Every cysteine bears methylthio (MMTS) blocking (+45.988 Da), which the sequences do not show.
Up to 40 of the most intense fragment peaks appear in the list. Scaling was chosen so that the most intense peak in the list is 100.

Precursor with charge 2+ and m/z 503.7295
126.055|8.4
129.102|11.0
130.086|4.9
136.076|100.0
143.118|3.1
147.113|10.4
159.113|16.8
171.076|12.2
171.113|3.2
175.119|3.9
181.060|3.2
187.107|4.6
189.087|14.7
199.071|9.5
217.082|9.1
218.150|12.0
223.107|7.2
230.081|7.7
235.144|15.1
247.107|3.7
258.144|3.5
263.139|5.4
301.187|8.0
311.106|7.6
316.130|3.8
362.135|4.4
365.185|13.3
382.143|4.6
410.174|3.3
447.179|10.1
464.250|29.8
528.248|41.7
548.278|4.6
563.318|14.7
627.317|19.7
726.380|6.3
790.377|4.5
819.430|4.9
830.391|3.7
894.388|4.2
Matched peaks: y1 +K = 147.113; y2 +A = 218.150; y3 +M[+15.9949] = 365.185; y4 +Y = 528.248; y5 +V = 627.317; y6 +Y = 790.377; b2 +ES = 217.082; y1-H2O = 129.102; y1-NH3 = 130.086; y3-CH4SO = 301.187; y4-CH4SO = 464.250; y5-CH4SO = 563.318; y6-CH4SO = 726.380; b2-H2O = 199.071; b3-H2O = 362.135; a2 = 189.087; int YV-CO = 235.144; int YV = 263.139; int YM[+15.9949] = 311.106; int YM[+15.9949]A = 382.143; int VYM[+15.9949] = 410.174; imm Y = 136.076
Proposed peptide: ESYVYM[+15.9949]AK (prob. 99%)
Chemical formula: C45H67N9O15S; Error: -3.3 ppm; Explained intensity: 76%; Backbone bonds with an ion: 6 of 7; From protein: 14-3-3 domain-containing protein (Mp_7g14230, A0AAF6BZG6); Taxon: Marchantia polymorpha; Stretches of unproven order: E1-S2

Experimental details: Sample source (organism): Marchantia polymorpha. Protein cleavage by trypsin. The measurements used Orbitrap Exploris 480 as the mass spectrometer and HCD for fragmentation.